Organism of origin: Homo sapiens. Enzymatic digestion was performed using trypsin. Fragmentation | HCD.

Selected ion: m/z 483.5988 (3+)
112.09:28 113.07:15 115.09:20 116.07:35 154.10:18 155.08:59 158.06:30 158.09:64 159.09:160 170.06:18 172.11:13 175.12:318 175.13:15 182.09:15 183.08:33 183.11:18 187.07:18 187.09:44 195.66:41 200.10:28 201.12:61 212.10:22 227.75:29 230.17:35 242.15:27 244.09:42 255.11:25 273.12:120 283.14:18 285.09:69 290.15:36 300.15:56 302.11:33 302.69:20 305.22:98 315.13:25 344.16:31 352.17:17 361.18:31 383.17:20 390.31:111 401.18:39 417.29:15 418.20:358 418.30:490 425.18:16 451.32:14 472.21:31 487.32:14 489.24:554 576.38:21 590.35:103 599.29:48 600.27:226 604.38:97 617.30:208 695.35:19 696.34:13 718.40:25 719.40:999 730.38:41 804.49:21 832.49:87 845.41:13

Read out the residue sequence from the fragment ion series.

The precursor's neutral mass is 1447.775 Da, given m/z 483.5988 and charge 3+.

Series: y; read from: C-terminus; start: water plus a proton (19.018):
y1 175.12: +156.10 = R
y2 290.15: +115.03 = D
y3 361.18: +71.03 = A
y4 418.20: +57.02 = G
y5 489.24: +71.04 = A
y6 617.30: +128.06 = Q
y7 730.38: +113.08 = L/I
y8 845.41: +115.03 = D
Last y ion to whole peptide (MH+): 603.37 = a gap consistent with L/I + W, after taking off the terminal +304.21

Take a proton (1.007) as the start and read the b series from the N-terminus:
b1 418.30: +417.29 = L/I with the terminal +304.21
b2 604.38: +186.08 = W
b3 719.40: +115.02 = D
b4 832.49: +113.09 = L/I

The peptide matched here is [TMTpro]-IWDLQAGADR; its mass is calculated as 1447.774 Da. These steps cannot tell L from I.

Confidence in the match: 99%
Interpreted peaks:
mz,ion
112.09,R-17 immonium
158.09,y1-17
159.09,W immonium
172.11,int. QA-28
175.12,y1
187.07,int. AD
200.10,int. QA
242.15,int. LQ
244.09,int. GAD
273.12,y2-17
290.15,y2
300.15,y6-18^2
302.11,int. WD
305.22,whole tag
315.13,int. AGAD
344.16,y3-17
361.18,y3
390.31,a1
401.18,y4-17
418.20,y4
418.30,b1
472.21,y5-17
489.24,y5
576.38,a2
599.29,y6-18
600.27,y6-17
604.38,b2
617.30,y6
719.40,b3
730.38,y7
804.49,a4
832.49,b4
845.41,y8